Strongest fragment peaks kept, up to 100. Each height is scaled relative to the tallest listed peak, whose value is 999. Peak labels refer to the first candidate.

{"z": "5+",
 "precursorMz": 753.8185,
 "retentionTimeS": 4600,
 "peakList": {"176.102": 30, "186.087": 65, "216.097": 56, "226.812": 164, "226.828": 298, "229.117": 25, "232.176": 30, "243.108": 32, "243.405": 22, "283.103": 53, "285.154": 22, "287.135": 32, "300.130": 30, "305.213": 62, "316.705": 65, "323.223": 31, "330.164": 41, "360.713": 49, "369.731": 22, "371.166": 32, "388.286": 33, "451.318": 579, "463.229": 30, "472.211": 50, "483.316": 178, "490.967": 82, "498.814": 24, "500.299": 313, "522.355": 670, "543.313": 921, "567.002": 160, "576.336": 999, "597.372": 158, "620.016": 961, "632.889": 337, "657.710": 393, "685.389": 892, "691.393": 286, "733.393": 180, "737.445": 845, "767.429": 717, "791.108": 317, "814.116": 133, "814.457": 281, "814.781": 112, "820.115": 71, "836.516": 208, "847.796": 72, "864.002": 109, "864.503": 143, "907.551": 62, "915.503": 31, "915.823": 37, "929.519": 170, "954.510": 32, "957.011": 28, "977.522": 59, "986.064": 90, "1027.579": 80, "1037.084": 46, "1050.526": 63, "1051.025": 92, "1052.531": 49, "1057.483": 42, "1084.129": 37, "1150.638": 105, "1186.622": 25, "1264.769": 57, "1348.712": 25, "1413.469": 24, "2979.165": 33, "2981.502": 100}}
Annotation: 451.318 (y1), 522.355 (y2), 737.445 (y4), 836.516 (y5), 907.551 (y6), 733.393 (y12++), 954.510 (y16++), 483.316 (b3++), 597.372 (b5++), 1264.769 (b6), 632.889 (b6++), 500.299 (b8+++), 543.313 (b9+++), 864.002 (b10++), 576.336 (b10+++), 929.519 (b11++), 620.016 (b11+++), 986.064 (b12++), 657.710 (b12+++), 691.393 (b13+++), 1150.638 (b15++), 767.429 (b15+++), 791.108 (b16+++), 820.115 (b17+++), 915.503 (b20+++), 360.713 (y4-NH3++), 1027.579 (b13-H2O++), 1084.129 (b14-H2O++), 186.087 (internal GQ), 216.097 (internal SQ), 229.117 (internal LD), 243.108 (internal QN), 285.154 (internal NAV), 287.135 (internal TGQ), 300.130 (internal GQN), 330.164 (internal TID), 371.166 (internal GQNA), 463.229 (internal PHEV), 305.213 (tag ion), 864.503 (b10++ M+1)
Possible peptides:
1) [+304.2071]-K[+304.2071]LDVEAPHEVMLTIDASTGQNAVSQAK[+304.2071] (99%)
Chemical formula: C145[13C]21H277N37[15N]6O52S | Theoretical neutral mass: 3764.0600 Da | Precursor error: -1.0 ppm | Explained intensity: 75% | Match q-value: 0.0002 | Observed mass: 3764.056 Da | Residues whose order the peaks leave open: K1-D3, V4-E5, P7-H8, I14-D15, T18-Q20, S24-Q25

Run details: The digestion used trypsin. Acquired on Orbitrap Fusion Lumos.